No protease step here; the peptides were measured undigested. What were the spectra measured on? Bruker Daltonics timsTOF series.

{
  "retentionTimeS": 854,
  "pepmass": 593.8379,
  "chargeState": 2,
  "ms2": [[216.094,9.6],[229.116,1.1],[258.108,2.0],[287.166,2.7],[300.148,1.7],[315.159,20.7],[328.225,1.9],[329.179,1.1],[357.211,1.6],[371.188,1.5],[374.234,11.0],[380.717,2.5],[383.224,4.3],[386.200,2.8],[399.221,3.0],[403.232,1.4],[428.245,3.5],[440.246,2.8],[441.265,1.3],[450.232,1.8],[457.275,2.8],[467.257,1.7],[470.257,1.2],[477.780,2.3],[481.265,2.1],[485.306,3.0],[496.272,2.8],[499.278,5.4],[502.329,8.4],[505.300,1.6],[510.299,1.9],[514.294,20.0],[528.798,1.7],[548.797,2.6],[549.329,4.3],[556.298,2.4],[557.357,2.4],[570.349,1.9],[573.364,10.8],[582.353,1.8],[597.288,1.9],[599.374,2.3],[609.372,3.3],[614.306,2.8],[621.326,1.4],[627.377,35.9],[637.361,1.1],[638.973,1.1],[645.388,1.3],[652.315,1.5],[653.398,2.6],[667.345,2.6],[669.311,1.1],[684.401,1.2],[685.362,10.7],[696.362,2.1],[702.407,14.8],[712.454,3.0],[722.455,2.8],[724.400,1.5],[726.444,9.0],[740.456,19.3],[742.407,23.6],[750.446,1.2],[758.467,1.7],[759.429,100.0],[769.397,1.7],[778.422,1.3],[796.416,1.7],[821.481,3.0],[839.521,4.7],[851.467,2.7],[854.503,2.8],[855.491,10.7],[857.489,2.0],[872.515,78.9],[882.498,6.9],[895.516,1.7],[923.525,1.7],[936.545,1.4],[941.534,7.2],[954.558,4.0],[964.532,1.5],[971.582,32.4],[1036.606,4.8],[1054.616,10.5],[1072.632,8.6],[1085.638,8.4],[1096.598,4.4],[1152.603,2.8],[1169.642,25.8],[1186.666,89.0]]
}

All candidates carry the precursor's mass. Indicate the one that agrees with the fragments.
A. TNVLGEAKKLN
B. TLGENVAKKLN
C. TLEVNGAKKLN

TNVLGEAKKLN, choice A. b and y ions with a match: 14 for A, 8 for B and 8 for C.

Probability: 99%
Annotation:
374.234,y3
502.329,y4
573.364,y5
702.407,y6
759.429,y7
872.515,y8
971.582,y9
1085.638,y10
216.094,b2
315.159,b3
428.245,b4
614.306,b6
941.534,b9
1054.616,b10
229.116,y2-NH3
357.211,y3-NH3
485.306,y4-NH3
684.401,y6-H2O
742.407,y7-NH3
854.503,y8-H2O
855.491,y8-NH3
954.558,y9-NH3
477.780,y9-NH3++
467.257,b5-H2O
597.288,b6-NH3
667.345,b7-H2O
796.416,b8-NH3
923.525,b9-H2O
1036.606,b10-H2O
287.166,a3
1186.666,prec
258.108,int. GEA
300.148,int. LGE
328.225,int. AKK
329.179,int. EAK
371.188,int. LGEA
386.200,int. GEAK
399.221,int. VLGE
457.275,int. EAKK